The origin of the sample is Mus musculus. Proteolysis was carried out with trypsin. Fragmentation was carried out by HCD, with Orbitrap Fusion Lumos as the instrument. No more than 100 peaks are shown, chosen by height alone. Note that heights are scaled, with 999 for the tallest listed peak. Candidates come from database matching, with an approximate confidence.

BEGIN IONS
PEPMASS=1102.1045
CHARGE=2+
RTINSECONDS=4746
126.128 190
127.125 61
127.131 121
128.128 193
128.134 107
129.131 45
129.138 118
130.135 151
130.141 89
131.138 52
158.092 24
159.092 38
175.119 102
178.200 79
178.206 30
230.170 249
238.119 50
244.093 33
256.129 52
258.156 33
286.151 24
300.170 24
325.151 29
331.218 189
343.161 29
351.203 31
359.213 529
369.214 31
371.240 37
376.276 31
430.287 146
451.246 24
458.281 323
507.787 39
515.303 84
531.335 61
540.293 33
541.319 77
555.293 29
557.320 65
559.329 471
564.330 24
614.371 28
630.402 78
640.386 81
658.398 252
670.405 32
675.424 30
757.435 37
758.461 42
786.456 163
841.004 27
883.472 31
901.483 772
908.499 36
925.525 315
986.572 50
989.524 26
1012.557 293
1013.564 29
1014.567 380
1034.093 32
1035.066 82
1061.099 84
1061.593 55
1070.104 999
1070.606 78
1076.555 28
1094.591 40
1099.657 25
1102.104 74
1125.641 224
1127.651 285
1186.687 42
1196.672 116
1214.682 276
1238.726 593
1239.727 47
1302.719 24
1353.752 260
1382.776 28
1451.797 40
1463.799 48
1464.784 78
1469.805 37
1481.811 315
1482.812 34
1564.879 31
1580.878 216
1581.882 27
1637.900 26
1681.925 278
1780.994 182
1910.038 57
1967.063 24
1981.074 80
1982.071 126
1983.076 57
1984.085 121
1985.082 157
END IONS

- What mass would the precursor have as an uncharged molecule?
  By the relation M = (m/z − 1.00728) × 2, M is 2202.194 Da.

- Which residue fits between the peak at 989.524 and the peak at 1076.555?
  Delta = 87.031; match: serine (S) (residue mass 87.032).

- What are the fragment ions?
  y1 +R at 175.119 | y8 at 989.524 | y9 +S at 1076.555 | y11 +LL at 1302.719 | b1 +(+229.16)-E at 359.213 | b2 +V at 458.281 | b3 +T at 559.329 | b4 +V at 658.398 | b5 +Q at 786.456 | b6 +D at 901.483 | b7 +L at 1014.567 | b8 +L at 1127.651 | b9 +S at 1214.682 | b11 +PA at 1382.776 | b12 +S at 1469.805 | y1-NH3 at 158.092 | y2-CH4SO at 258.156 | y3-CH4SO at 371.240 | y4-CH4SO at 557.320 | y5-CH4SO at 670.405 | y6-CH4SO at 757.435 | y8-CH4SO at 925.525 | y9-CH4SO at 1012.557 | y10-CH4SO at 1125.641 | y11-CH4SO at 1238.726 | y12-CH4SO at 1353.752 | y13-CH4SO at 1481.811 | y14-CH4SO at 1580.878 | y15-CH4SO at 1681.925 | y16-CH4SO at 1780.994 | b3-H2O at 541.319 | b4-H2O at 640.386 | b6-H2O at 883.472 | b9-H2O at 1196.672 | b12-H2O at 1451.797 | b13-H2O at 1564.879 | a1 at 331.218 | a2 at 430.287 | a3 at 531.335 | a4 at 630.402 | a5 at 758.461 | a7 at 986.572 | a8 at 1099.657 | a9 at 1186.687 | p-CH4SO++ at 1070.104 | p++ at 1102.104 | SPA-H2O internal at 238.119 | QD internal at 244.093 | SPA internal at 256.129 | IW internal at 300.170 | VQD internal at 343.161 | LSPA internal at 369.214 | PASIW internal at 555.293 | imm(W) at 159.092 | intact tag at 230.170 | reporter at 126.128 | reporter at 127.125 | reporter at 127.131 | reporter at 128.128 | reporter at 128.134 | reporter at 129.131 | reporter at 129.138 | reporter at 130.135 | reporter at 130.141 | reporter at 131.138 | y9-CH4SO M+1 at 1013.564 | p-CH4SO++ M+1 at 1070.606 | y11-CH4SO M+1 at 1239.727 | y13-CH4SO M+1 at 1482.812 | y14-CH4SO M+1 at 1581.882

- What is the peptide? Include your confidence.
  {"(+229.16)-EVTVQDLLSPASIWLM(+15.99)R": 0.99}

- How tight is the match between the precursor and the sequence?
  Error +1.1 ppm vs. calculated m/z 1102.1033.

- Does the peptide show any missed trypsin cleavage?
  The peptide contains none.

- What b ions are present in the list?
  b1, b2, b3, b4, b5, b6, b7, b8, b9, b11 and b12.